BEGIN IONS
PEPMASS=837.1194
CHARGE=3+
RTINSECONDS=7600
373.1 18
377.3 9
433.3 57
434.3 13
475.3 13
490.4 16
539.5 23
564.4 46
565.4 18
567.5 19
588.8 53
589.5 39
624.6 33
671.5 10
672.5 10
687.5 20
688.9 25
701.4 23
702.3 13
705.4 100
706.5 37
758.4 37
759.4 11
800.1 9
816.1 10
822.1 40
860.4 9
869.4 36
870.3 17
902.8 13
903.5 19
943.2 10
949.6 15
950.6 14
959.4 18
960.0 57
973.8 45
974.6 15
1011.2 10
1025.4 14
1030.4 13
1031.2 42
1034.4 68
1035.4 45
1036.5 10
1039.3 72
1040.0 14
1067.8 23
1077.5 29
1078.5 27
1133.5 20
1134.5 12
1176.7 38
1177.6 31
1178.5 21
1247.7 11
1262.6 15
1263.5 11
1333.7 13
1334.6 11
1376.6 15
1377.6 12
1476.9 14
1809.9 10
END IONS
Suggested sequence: [+229.1629]-FLSQPFQVAEVFT[+27.9949]GHMGK[+229.1629]
Estimated probability: 90%
Modified residues: a TMT 6/10/11-plex tag on the N-terminus, formylation on T13 and a TMT 6/10/11-plex tag on K18; Precursor error: +4.9 ppm
Annotation: b4 at 705.4; b16 2+ at 1039.3; y7 at 1034.4; y2 at 433.3; b8 2+ at 588.8; y3 at 564.4; b15 2+ at 973.8; y7 isotope at 1035.4; b8 at 1176.7; y5 at 758.4; b4 isotope at 706.5; b9 2+ at 624.6; b8 isotope at 1177.6; b7 at 1077.5; b10 2+ at 688.9; b17 2+ at 1067.8; b7 2+ at 539.5; y4 at 701.4; y8 at 1133.5; y8 2+ at 567.5; y3 isotope at 565.4; b2 at 490.4; y9 at 1262.6; b6 at 949.6; b10 at 1376.6; y4 isotope at 702.3; y14 2+ at 902.8; y10 at 1333.7; y2 isotope at 434.3; b6 2+ at 475.3; b10 isotope at 1377.6; y8 isotope at 1134.5; y10 isotope at 1334.6; y5 isotope at 759.4; y9 isotope at 1263.5; b9 at 1247.7; b1 at 377.3

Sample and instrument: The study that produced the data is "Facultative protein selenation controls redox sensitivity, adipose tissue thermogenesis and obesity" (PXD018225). Sample organism: Mus musculus. Digestion protease: trypsin. How were the spectra acquired? On LTQ Orbitrap Velos, using CID. Fragments were measured at unit resolution, so match them within 0.5 m/z.